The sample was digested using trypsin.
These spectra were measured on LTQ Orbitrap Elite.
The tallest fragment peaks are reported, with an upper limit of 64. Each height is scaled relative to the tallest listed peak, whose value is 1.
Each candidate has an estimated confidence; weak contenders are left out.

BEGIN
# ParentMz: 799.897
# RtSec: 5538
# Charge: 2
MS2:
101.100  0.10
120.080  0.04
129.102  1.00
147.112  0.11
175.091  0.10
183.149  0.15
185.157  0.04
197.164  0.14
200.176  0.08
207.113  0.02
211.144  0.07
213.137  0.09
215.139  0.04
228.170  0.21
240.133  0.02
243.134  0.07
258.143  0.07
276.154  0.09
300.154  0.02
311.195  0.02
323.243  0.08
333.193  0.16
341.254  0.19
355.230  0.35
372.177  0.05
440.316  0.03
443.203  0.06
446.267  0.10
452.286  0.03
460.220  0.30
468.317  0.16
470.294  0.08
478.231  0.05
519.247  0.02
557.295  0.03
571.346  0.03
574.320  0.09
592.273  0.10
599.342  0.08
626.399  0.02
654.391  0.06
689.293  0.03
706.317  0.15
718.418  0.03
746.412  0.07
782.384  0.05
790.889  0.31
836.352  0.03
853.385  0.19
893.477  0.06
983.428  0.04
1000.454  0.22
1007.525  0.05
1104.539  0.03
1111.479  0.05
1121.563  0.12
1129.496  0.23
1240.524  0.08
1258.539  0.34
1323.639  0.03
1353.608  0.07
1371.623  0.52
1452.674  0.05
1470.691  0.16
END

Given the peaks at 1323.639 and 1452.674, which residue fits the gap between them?
Gap 129.035: glutamate (E), residue mass 129.043.

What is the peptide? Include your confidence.
KVIEEFFNNW[Oxidation]EK
Match confidence: high, 90%
Runners-up: -

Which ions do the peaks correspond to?
immonium F = 120.080, y1-H2O = 129.102, y1 = 147.112, a2 = 200.176, b2-NH3 = 211.144, internal-IE-CO = 215.139, b2 = 228.170, internal-IE = 243.134, y2-H2O = 258.143, y2 = 276.154, b3-H2O = 323.243, b3 = 341.254, internal-IEE = 372.177, b4-H2O = 452.286, y3-H2O = 460.220, b4 = 470.294, y3 = 478.231, internal-IEEF = 519.247, a5 = 571.346, y4 = 592.273, b5 = 599.342, y5-NH3 = 689.293, y5 = 706.317, a6 = 718.418, b6 = 746.412, prec-H2O(2+) = 790.889, y6-NH3 = 836.352, y6 = 853.385, b7 = 893.477, y7-NH3 = 983.428, y7 = 1000.454, b8 = 1007.525, b9-NH3 = 1104.539, y8-H2O = 1111.479, b9 = 1121.563, y8 = 1129.496, y9-H2O = 1240.524, y9 = 1258.539, b10 = 1323.639, y10-H2O = 1353.608, y10 = 1371.623, b11 = 1452.674, y11 = 1470.691

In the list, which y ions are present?
y1, y2, y3, y4, y5, y6, y7, y8, y9, y10 and y11.

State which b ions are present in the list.
b2, b3, b4, b5, b6, b7, b8, b9, b10 and b11.

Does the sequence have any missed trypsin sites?
1, C-terminal to K1.

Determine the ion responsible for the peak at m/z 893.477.
Peak at m/z 893.477, assigned b7: the first 7 residues (KVIEEFF), charge 1+.